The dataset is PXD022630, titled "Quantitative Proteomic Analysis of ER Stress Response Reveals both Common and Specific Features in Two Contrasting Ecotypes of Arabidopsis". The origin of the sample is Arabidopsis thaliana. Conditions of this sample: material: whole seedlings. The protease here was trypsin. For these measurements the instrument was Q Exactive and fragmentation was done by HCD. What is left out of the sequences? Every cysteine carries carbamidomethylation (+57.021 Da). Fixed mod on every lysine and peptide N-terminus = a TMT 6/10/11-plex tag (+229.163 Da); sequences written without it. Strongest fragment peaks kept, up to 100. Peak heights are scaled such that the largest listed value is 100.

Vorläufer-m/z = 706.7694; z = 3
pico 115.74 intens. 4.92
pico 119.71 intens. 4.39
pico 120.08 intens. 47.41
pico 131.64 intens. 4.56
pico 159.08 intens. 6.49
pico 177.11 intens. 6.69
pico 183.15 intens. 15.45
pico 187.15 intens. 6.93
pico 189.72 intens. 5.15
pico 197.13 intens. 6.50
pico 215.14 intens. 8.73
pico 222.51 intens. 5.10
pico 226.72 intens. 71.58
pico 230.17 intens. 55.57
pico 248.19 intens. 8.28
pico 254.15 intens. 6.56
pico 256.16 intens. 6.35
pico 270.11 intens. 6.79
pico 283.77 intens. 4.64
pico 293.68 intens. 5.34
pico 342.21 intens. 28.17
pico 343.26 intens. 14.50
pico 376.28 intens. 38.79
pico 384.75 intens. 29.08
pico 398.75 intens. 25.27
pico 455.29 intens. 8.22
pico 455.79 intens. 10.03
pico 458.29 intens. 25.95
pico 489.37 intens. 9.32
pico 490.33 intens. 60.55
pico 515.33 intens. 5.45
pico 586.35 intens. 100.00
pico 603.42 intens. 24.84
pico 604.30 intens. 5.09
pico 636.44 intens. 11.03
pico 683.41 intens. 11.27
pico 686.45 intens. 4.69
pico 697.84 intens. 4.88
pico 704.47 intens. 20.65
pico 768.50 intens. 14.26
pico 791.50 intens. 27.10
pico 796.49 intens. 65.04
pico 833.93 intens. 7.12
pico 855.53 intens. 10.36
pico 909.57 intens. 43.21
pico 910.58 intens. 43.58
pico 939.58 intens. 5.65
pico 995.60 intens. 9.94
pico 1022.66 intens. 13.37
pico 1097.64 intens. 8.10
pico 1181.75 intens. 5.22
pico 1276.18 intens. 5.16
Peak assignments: 120.08 Imm-F, 159.08 internal-TG, 187.15 internal-LT-CO, 197.13 internal-LT-H2O, 215.14 internal-LT, 230.17 intact tag, 343.26 b1, 376.28 y1, 458.29 b2, 490.33 y2, 586.35 b3, 603.42 y3, 683.41 b4, 686.45 y4-H2O, 704.47 y4, 768.50 a5, 791.50 y5, 796.49 b5, 909.57 b6, 910.58 b6 13C, 995.60 y7, 1022.66 b7
Ranked matches:
1) LDQPIILTGFSTLNK (99%)
Chemical formula: C92[13C]8H166N20[15N]2O27
Calculated mass: 2117.2502 Da
Error: +17.1 ppm
Explained intensity: 66%
Bonds covered: 13 of 14
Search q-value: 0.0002
Observed mass: 2117.286 Da
Order not shown by the fragments: G9-F10